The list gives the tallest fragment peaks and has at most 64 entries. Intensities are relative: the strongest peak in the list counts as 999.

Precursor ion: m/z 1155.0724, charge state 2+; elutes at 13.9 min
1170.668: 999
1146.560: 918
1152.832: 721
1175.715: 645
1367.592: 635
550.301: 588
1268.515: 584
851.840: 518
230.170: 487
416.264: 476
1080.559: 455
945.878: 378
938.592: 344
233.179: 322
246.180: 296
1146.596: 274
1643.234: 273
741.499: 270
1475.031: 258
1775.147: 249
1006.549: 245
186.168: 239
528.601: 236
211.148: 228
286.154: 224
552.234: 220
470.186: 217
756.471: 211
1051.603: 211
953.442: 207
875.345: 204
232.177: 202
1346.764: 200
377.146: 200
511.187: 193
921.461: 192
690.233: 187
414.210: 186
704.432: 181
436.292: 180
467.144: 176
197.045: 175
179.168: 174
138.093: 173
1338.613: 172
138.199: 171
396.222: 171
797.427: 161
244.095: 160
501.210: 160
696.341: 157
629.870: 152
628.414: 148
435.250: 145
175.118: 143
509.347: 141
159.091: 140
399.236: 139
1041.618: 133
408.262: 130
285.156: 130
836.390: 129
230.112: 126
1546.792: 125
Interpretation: (tmtpro)-MNSEEEDEVWQVIIGAR [99%]
Modifications: a TMTpro tag on the N-terminus | Precursor mass error: -1.2 ppm | Share of listed intensity explained: 32% | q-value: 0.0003 | Protein: Diablo IAP-binding mitochondrial protein (DIABLO, Q9NR28) | Precursor neutral mass: 2308.130 Da
Fragment ions: {"W immonium": 159.091, "y1": 175.118, "y3-17": 286.154, "y4-17": 399.236, "a1": 408.262, "internal VWQ": 414.210, "y4": 416.264, "b2": 550.301, "y6": 628.414, "y7": 756.471, "y9": 1041.618, "p-17^2+": 1146.560, "y10": 1170.668, "b8": 1268.515, "b9": 1367.592}

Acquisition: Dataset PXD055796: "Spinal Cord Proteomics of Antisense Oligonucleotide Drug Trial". Sample from Homo sapiens. Experimental condition: run type: fraction series; material: spinal cord tissue; extract: high-pH reversed-phase peptide fraction; fraction: 62. Proteins were proteolysed with trypsin. Note that the data were acquired on Orbitrap Astral with HCD fragmentation.